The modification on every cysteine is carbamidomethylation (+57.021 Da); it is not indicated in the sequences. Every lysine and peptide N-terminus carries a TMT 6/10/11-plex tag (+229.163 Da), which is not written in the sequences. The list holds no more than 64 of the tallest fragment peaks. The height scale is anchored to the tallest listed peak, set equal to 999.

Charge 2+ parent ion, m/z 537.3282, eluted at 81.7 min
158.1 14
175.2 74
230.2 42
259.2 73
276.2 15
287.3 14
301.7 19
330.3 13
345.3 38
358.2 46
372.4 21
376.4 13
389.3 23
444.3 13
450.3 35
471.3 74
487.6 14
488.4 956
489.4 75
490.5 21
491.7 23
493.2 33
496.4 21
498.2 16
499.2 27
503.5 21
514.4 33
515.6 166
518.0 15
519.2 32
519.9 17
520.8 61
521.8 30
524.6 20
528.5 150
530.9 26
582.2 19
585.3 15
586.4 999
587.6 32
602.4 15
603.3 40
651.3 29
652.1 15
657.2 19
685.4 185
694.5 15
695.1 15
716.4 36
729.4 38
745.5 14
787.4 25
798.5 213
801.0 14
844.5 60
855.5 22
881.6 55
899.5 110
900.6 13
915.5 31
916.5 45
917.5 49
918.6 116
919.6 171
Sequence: GALDVITR
Confidence in the match: 99%
Chemical formula: C44[13C]4H85N12[15N]O14 | Mass error: -2.3 ppm | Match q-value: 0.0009 | Protein: Nucleolar RNA-associated family protein (PAPYR_12486, A0ABQ8U1U5) | Protein positions: 433-440 | Organism: Paratrimastix pyriformis | Precursor neutral mass: 1072.642 Da
Fragment assignments: {"175.2": "y1", "276.2": "y2", "389.3": "y3", "488.4": "y4", "603.3": "y5", "716.4": "y6", "358.2": "b2", "586.4": "b4", "685.4": "b5", "798.5": "b6", "899.5": "b7", "881.6": "b7-H2O", "528.5": "prec-H2O^2", "489.4": "y4+i", "900.6": "b7+i"}

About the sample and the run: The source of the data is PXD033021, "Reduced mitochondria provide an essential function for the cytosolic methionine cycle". Source organism: Paratrimastix pyriformis. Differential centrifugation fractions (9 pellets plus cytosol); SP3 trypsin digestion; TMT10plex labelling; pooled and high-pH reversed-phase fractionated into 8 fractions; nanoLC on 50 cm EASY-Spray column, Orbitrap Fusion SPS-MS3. The sample: material: cells; tmt channels: differential centrifugation subcellular fractions (LOPIT). The digestion used trypsin. These are CID spectra acquired on Orbitrap Fusion. MS2 resolution: low (0.5 m/z tolerance).